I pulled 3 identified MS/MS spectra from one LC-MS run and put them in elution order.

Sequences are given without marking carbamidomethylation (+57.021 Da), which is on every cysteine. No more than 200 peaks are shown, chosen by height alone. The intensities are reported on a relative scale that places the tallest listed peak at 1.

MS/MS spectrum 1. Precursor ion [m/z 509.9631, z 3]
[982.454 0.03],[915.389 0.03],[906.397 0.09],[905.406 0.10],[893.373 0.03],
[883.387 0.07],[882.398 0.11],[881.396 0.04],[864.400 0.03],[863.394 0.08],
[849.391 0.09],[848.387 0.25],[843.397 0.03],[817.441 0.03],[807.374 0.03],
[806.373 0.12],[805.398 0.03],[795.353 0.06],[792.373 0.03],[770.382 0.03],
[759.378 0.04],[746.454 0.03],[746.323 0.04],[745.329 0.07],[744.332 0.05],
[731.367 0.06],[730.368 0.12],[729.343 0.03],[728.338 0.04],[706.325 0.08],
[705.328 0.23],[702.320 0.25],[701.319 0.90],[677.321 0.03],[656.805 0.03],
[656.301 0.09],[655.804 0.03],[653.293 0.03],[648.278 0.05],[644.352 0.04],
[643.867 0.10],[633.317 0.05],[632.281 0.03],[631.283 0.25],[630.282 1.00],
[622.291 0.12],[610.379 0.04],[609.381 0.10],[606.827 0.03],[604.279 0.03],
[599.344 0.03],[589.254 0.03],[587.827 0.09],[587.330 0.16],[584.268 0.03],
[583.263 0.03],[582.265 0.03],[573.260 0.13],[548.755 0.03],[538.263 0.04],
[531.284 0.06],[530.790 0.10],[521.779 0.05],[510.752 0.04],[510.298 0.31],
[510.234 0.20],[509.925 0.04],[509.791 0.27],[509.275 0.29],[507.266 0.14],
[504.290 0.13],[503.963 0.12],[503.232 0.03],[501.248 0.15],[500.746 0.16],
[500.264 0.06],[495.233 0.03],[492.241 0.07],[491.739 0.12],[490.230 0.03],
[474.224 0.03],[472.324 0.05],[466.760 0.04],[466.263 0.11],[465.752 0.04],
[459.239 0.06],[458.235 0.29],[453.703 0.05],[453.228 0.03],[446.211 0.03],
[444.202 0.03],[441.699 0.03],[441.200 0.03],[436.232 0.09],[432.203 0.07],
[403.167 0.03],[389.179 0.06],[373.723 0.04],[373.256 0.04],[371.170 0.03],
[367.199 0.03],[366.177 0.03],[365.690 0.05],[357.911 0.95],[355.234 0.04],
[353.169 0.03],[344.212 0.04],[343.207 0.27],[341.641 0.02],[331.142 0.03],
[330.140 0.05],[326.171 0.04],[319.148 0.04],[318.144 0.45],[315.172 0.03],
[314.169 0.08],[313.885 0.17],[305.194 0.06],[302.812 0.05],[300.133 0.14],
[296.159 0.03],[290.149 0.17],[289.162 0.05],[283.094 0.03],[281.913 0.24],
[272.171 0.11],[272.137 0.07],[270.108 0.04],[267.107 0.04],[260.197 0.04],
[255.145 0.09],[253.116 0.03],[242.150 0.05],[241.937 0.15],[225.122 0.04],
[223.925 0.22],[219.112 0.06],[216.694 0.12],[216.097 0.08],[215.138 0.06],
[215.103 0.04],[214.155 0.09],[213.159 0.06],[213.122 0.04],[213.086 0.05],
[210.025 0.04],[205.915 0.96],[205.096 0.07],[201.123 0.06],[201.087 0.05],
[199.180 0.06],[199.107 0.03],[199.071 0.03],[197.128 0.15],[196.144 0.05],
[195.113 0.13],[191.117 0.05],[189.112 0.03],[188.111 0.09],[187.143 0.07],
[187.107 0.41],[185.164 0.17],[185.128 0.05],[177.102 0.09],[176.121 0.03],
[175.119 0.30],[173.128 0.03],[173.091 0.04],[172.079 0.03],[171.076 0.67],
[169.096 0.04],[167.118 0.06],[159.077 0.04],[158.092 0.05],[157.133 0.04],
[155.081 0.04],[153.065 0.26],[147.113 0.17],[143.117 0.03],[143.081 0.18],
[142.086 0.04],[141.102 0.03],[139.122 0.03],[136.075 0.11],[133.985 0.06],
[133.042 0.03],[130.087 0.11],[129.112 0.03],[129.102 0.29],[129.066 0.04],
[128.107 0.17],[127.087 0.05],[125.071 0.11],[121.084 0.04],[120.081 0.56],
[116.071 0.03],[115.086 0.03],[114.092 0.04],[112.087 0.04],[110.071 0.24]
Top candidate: QLILEGQHHVVVR (90%)
Mods: none
Share of listed intensity explained: 10%
Protein: Trafficking protein particle complex 8 (Trappc8, A0A286YCX6)
Taxon: Mus musculus
Neutral mass: 1526.867 Da
Residues whose order the peaks leave open: Q1-L2, G6-Q7
Ion assignments: 110.07 = immonium H; 112.09 = immonium R-NH3; 129.11 = immonium R; 158.09 = y1-NH3; 175.12 = y1; 176.12 = y1 iso1; 214.16 = a2; 225.12 = b2-NH3; 242.15 = b2; 305.19 = y5^2; 355.23 = b3; 373.26 = y3; 373.72 = y6^2; 466.26 = y8^2; 472.32 = y4; 503.96 = precursor-H2O^3; 504.29 = precursor-NH3^3; 521.78 = y9-H2O^2; 530.79 = y9^2; 587.33 = y10^2; 587.83 = y10^2 iso1; 609.38 = y5; 610.38 = y5 iso1; 643.87 = y11^2

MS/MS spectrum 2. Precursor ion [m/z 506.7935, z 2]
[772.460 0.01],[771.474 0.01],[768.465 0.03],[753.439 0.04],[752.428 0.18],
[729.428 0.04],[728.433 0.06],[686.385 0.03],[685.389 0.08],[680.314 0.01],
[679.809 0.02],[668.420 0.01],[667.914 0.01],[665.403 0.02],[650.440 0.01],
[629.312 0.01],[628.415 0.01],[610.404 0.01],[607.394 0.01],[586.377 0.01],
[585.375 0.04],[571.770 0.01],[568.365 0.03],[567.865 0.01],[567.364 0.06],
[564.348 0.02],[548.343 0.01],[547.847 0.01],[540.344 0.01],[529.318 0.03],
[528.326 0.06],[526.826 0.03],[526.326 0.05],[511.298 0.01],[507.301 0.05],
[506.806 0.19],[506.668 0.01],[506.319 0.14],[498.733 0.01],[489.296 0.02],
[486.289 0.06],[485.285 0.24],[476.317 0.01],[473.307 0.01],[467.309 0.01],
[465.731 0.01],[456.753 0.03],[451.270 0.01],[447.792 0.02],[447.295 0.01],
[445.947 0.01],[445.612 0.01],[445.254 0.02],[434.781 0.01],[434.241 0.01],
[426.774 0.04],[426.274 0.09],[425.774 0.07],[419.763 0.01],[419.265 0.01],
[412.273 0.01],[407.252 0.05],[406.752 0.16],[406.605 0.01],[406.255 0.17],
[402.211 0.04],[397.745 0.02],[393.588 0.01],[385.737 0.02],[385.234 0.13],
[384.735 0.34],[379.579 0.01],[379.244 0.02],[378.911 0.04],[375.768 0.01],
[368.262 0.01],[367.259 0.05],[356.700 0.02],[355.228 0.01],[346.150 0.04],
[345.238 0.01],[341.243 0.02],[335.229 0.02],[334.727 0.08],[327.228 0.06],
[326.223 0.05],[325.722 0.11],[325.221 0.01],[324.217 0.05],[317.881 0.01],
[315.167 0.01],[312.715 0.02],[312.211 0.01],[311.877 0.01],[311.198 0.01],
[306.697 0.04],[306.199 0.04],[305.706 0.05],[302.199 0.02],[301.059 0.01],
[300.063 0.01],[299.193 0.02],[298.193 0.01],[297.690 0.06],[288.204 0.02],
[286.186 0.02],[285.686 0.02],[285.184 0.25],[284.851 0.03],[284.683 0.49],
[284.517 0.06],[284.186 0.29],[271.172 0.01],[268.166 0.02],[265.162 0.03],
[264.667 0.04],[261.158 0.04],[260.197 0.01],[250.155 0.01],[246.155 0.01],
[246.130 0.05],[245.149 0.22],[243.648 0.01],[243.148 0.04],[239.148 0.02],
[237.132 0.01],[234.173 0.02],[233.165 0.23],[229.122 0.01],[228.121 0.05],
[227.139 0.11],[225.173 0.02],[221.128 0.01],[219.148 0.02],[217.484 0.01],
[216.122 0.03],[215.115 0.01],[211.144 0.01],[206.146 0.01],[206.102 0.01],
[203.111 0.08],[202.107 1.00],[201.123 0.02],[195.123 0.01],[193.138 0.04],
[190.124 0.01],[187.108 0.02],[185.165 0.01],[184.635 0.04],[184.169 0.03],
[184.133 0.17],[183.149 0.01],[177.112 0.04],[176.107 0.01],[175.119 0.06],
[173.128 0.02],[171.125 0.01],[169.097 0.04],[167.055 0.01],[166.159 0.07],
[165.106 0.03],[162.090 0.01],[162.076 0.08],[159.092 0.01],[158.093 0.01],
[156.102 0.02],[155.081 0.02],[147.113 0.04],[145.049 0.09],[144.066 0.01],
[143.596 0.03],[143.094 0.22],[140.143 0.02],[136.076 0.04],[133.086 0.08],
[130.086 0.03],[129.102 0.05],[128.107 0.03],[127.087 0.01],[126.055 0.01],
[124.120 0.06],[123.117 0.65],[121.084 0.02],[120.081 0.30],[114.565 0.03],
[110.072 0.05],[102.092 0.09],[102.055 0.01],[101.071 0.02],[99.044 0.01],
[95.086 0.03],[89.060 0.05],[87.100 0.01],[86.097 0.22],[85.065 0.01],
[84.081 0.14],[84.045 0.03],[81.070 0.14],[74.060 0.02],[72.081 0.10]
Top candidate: FISTIYLR (90%)
Mods: none
Share of listed intensity explained: 12%
Protein: Molybdenum cofactor sulfurase (Mocos, Q14CH1)
Taxon: Mus musculus
Neutral mass: 1011.572 Da
Residues whose order the peaks leave open: F1-I2
Ion assignments: 74.06 = immonium T; 86.10 = immonium L/I; 87.10 = immonium L/I iso1; 120.08 = immonium F; 121.08 = immonium F iso1; 136.08 = immonium Y; 158.09 = y1-NH3; 175.12 = y1; 233.17 = a2; 243.15 = b2-H2O; 261.16 = b2; 271.17 = y2-NH3; 288.20 = y2; 434.24 = y3-NH3; 451.27 = y3; 564.35 = y4; 665.40 = y5; 752.43 = y6; 753.44 = y6 iso1

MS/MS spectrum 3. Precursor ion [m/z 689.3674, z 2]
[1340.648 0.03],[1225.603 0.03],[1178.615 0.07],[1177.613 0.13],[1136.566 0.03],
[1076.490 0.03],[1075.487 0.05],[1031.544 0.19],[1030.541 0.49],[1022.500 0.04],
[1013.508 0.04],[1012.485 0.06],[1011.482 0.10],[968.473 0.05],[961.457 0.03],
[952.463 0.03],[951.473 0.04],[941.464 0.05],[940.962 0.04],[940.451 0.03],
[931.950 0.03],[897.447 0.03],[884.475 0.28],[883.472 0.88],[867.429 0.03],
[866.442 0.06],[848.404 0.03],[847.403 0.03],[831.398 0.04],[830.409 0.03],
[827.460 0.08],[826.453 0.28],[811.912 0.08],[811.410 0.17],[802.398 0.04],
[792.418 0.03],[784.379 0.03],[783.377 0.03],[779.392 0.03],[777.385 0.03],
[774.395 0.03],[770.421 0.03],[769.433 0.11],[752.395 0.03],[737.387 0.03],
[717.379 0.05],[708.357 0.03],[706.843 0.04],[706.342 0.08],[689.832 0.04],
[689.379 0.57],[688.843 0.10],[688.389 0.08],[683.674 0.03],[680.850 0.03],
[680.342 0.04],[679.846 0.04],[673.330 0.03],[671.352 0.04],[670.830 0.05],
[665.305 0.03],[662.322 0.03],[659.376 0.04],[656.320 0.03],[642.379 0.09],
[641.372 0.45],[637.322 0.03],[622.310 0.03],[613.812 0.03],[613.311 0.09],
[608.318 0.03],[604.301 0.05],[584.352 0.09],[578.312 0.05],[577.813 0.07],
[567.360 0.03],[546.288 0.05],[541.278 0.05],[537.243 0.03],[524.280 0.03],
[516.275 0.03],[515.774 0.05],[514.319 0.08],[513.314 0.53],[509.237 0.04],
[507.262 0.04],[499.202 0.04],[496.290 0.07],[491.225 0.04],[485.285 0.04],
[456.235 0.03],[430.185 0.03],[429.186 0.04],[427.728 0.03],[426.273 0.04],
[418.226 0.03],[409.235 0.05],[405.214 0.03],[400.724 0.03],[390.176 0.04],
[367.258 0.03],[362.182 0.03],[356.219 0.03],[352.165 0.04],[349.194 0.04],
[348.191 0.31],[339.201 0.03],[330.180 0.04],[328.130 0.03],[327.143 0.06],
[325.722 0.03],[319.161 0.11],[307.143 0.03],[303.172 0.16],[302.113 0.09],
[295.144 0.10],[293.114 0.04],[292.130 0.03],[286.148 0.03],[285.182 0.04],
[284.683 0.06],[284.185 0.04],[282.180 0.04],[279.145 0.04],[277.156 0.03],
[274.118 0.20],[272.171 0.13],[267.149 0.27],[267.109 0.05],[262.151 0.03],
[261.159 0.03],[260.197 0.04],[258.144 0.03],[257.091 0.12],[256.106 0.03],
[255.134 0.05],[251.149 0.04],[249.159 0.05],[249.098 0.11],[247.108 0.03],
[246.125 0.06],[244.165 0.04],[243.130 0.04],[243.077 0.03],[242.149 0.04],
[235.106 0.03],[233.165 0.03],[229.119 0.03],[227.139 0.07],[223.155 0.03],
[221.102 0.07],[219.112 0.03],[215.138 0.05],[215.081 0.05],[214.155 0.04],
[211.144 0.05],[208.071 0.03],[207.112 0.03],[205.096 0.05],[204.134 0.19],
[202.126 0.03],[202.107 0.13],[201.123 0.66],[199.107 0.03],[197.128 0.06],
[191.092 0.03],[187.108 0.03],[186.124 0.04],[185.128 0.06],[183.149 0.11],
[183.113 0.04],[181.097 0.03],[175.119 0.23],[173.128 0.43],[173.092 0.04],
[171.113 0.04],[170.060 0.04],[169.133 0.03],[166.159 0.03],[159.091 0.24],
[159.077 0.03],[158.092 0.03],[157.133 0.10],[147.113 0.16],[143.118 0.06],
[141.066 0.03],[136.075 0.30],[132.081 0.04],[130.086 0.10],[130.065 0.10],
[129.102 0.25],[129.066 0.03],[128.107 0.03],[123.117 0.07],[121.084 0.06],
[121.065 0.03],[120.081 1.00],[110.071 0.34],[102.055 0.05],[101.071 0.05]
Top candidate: SLFFGGQGAPLQR (99%)
Mods: none
Share of listed intensity explained: 47%
Protein: tRNA endonuclease ANKZF1 (Ankzf1, Q80UU1)
Taxon: Mus musculus
Neutral mass: 1376.720 Da
Residues whose order the peaks leave open: S1-L2, P10-Q12
Ion assignments: 101.07 = immonium Q; 120.08 = immonium F; 121.08 = immonium F iso1; 129.07 = internal-GA; 158.09 = y1-NH3; 173.13 = a2; 175.12 = y1; 183.11 = b2-H2O; 183.15 = internal-PL-CO; 201.12 = b2; 202.13 = b2 iso1; 205.10 = internal-FG; 211.14 = internal-PL; 214.16 = internal-LQ-CO; 233.17 = internal-LF-CO; 242.15 = internal-LQ; 261.16 = internal-LF; 267.15 = internal-FF-CO; 282.18 = internal-APL; 286.15 = y2-NH3; 295.14 = internal-FF; 330.18 = b3-H2O; 339.20 = internal-PLQ; 348.19 = b3; 349.19 = b3 iso1; 352.17 = internal-FFG; 390.18 = internal-FGGQ; 405.21 = y8-NH3^2; 496.29 = y4-NH3; 507.26 = y10-NH3^2; 513.31 = y4; 514.32 = y4 iso1; 515.77 = y10^2; 516.28 = y10^2 iso1; 584.35 = y5; 641.37 = y6; 642.38 = y6 iso1; 769.43 = y7; 826.45 = y8; 827.46 = y8 iso1; 847.40 = b9-H2O; 866.44 = y9-NH3; 883.47 = y9; 884.48 = y9 iso1; 1013.51 = y10-NH3; 1030.54 = y10; 1031.54 = y10 iso1; 1177.61 = y11; 1178.62 = y11 iso1

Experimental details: The sample was prepared from Mus musculus. Experimental condition: strain: C57BL/6; material: jejunum enterocytes. Proteolysis was carried out with trypsin. Frag. method: HCD.